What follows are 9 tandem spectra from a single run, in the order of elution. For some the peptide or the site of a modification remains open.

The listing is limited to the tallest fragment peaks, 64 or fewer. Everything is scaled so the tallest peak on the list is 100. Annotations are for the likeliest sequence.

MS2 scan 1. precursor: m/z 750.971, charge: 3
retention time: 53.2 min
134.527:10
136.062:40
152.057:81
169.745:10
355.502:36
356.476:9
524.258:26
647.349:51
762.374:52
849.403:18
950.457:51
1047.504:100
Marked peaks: y10++ (524.258), y6 (647.349), y7 (762.374), y8 (849.403), y9 (950.457), y10 (1047.504)
Sequence: MS[+79.9663]PM[+15.9949]GTASGSNSPTSDSASVQR
Confidence: less likely, 25%
Next best: M[+15.9949]S[+79.9663]PMGTASGSNSPTSDSASVQR [less likely, 20%]; M[+15.9949]SPMGTASGSNS[+79.9663]PTSDSASVQR [less likely, 5%]
These differ only in where the modification sits.

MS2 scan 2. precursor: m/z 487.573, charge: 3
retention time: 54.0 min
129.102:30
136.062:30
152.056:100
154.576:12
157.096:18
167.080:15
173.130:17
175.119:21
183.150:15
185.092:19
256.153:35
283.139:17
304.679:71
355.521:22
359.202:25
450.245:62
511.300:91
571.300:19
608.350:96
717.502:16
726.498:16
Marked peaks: a2 (157.096), b2-H2O (167.080), y1 (175.119), b2 (185.092), y5++ (256.153), y6++ (304.679), y9++ (450.245), y5 (511.300), y6 (608.350)
Sequence: SPS[+79.9663]PLPGHPPAPAR
Confidence: about even, 60%
Next best: S[+79.9663]PSPLPGHPPAPAR [less likely, 30%]
These differ only in where the modification sits.

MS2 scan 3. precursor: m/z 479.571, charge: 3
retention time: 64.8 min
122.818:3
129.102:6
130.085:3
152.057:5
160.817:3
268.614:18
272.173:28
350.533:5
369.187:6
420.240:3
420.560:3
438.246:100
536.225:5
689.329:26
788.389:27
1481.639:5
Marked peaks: y4++ (268.614), y2 (272.173), y4-H3PO4 (438.246), y4 (536.225), b6 (689.329), b7 (788.389)
Sequence: KTQMAEVLPS[+79.9663]PR
Confidence: highly likely, 90%
Bonds covered: 4 of 11

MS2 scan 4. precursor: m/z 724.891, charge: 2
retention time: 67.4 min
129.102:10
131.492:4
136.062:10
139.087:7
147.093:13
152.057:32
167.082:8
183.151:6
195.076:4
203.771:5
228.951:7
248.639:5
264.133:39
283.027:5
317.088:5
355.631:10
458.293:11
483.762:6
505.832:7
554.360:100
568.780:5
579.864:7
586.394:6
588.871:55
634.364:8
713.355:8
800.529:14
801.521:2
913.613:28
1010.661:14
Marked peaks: y1-H2O (129.102), y4 (458.293), y9++ (505.832), y10++ (554.360), y5 (586.394), y11-H3PO4++ (588.871), y7 (800.529), y8 (913.613), y9 (1010.661)
Sequence: SSS[+79.9663]PPILTKPTLK
Confidence: highly likely, 90%
Bonds covered: 6 of 12

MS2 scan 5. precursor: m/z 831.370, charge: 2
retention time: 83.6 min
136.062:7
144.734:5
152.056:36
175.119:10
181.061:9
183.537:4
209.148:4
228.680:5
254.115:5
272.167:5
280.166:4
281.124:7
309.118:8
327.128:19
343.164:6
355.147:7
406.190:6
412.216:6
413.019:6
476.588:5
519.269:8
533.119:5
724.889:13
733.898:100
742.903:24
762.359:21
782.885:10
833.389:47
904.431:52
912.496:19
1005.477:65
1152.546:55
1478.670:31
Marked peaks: y1 (175.119), y3 (406.190), b4-H3PO4 (412.216), y4 (519.269), y6 (762.359), y7 (833.389), y8 (904.431), y9 (1005.477), y10 (1152.546)
Sequence: LS[+79.9663]TQFTAANELAC[+57.0215]R
Confidence: more likely than not, 75%
Next best: LST[+79.9663]QFTAANELAC[+57.0215]R [less likely, 25%]
These differ only in where the modification sits.

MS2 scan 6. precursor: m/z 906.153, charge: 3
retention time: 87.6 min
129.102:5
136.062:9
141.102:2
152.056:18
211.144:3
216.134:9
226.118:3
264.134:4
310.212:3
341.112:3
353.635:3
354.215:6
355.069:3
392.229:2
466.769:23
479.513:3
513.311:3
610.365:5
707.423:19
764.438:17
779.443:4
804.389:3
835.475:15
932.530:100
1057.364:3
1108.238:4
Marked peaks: int(PI) (211.144), b2 (216.134), int(PQ) (226.118), int(VPI) (310.212), y6++ (354.215), y9++ (466.769), y4 (513.311), y5 (610.365), y6 (707.423), y7 (764.438), b7 (804.389), y8 (835.475), y9 (932.530)
Sequence: SKS[+79.9663]PPKVPIVIQDDSLPAGPPPQIR
Confidence: more likely than not, 80%

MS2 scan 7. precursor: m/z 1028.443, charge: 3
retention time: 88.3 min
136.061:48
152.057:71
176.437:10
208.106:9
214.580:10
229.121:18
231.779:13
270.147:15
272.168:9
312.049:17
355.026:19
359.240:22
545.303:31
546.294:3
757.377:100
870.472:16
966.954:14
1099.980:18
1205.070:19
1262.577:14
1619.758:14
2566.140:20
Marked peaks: nothing assigned
Sequence: unidentified

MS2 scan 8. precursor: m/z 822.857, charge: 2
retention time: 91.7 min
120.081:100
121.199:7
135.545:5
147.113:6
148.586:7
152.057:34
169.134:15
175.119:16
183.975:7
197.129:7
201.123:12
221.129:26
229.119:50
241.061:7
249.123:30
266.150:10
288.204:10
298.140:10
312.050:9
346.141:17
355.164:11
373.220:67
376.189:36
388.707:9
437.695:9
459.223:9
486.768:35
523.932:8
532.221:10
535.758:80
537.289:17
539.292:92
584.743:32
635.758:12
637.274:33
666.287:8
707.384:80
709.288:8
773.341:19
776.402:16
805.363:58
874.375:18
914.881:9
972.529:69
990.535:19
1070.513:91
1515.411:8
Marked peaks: imm(F) (120.081), int(PV-CO) (169.134), y1 (175.119), int(PV) (197.129), a2 (201.123), int(FT-CO) (221.129), b2 (229.119), int(FT) (249.123), int(PAP) (266.150), y3 (373.220), b3 (376.189), y8-H3PO4++ (437.695), b4-H2O (459.223), int(PVS[+79.9663]PA) (532.221), y10-H3PO4++ (535.758), y5-H3PO4 (539.292), y10++ (584.743), y5 (637.274), y7-H3PO4 (707.384), y7 (805.363), y8-H3PO4 (874.375), y10-H3PO4 (1070.513)
Sequence: IDFTPVS[+79.9663]PAPS[+79.9663]PTR
Confidence: almost certain, 98%
Bonds covered: 7 of 13

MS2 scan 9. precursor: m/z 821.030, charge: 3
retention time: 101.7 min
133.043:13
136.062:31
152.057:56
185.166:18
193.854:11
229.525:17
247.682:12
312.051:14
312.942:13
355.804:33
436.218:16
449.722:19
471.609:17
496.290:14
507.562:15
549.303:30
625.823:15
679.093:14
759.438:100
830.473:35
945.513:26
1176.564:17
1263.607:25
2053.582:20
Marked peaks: imm(C(cam)) (133.043), y4 (436.218), y5 (549.303), y7 (759.438), y8 (830.473), y9 (945.513), y11 (1176.564), y12 (1263.607)
Sequence: DS[+79.9663]SLTC[+57.0215]LAGNVSAC[+57.0215]DAPILSSSR
Confidence: less likely, 35%
Next best: DSS[+79.9663]LTC[+57.0215]LAGNVSAC[+57.0215]DAPILSSSR [less likely, 30%]; DSSLT[+79.9663]C[+57.0215]LAGNVSAC[+57.0215]DAPILSSSR [less likely, 20%]
These differ only in where the modification sits.

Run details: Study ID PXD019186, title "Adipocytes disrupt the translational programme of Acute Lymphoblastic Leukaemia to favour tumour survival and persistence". Organism: Homo sapiens. The study asks how bone marrow adipocytes change the signalling of acute lymphoblastic leukaemia cells. Nalm-6 cells were co-cultured with 3T3-L1 adipocytes or pre-adipocytes for 24 or 72 h, then profiled by label-free phosphoproteomics. There were two biological replicates per condition, each injected twice. Sample conditions: strain: Nalm-6; material: leukaemia cells isolated from co-culture; health: acute lymphoblastic leukaemia; medium: RPMI 1640 with 10% FBS; extract: phosphopeptides (TiO2 enrichment). Enzymatic digestion was performed using trypsin. Mass spectrometer: Q Exactive.